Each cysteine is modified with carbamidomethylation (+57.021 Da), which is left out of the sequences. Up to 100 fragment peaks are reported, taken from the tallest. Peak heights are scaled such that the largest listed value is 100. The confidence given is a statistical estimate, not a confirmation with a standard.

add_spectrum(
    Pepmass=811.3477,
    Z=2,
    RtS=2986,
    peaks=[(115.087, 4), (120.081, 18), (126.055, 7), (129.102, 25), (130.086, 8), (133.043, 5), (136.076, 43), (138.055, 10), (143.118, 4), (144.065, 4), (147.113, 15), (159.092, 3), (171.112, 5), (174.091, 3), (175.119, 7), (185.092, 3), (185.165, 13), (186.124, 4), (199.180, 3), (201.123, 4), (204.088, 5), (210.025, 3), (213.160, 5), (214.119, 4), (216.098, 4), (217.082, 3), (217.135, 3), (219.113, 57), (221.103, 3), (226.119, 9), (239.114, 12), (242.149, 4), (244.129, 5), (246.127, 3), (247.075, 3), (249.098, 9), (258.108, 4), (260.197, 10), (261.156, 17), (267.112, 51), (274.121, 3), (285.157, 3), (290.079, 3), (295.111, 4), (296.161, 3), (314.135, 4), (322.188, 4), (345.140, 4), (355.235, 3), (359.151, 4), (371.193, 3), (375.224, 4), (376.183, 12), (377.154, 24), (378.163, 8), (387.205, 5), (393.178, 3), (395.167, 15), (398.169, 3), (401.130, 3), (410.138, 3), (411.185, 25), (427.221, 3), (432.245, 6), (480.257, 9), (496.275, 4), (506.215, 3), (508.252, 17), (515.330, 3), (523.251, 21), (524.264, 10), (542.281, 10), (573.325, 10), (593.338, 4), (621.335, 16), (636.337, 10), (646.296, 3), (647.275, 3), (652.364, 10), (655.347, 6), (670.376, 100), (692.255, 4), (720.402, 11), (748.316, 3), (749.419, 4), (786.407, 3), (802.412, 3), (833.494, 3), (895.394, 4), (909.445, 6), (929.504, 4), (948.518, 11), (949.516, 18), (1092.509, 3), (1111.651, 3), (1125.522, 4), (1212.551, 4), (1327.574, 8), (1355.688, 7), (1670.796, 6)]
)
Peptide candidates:
#1 YMDSSECLLFDNK - high, 99%
Explained intensity: 30% | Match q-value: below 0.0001 | Order not shown by the fragments: Y1-M2, S5-E6
Peak assignments: 147.11 y1 +K | 261.16 y2 +N | 376.18 y3 +D | 523.25 y4 +F | 636.34 y5 +L | 749.42 y6 +L | 909.45 y7 +C | 1125.52 y9 +SE | 1212.55 y10 +S | 1327.57 y11 +D | 295.11 b2 +YM | 410.14 b3 +D | 129.10 y1-H2O | 130.09 y1-NH3 | 244.13 y2-NH3 | 267.11 a2 | 387.21 internal CLL | 120.08 imm. F | 133.04 imm. C(cam) | 136.08 imm. Y

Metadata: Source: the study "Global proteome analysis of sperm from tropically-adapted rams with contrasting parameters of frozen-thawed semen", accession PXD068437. The analysed material came from Ovis aries. Recorded for this sample: strain: hair sheep. Protease: trypsin. Tandem mass spectra were obtained on Q Exactive Plus.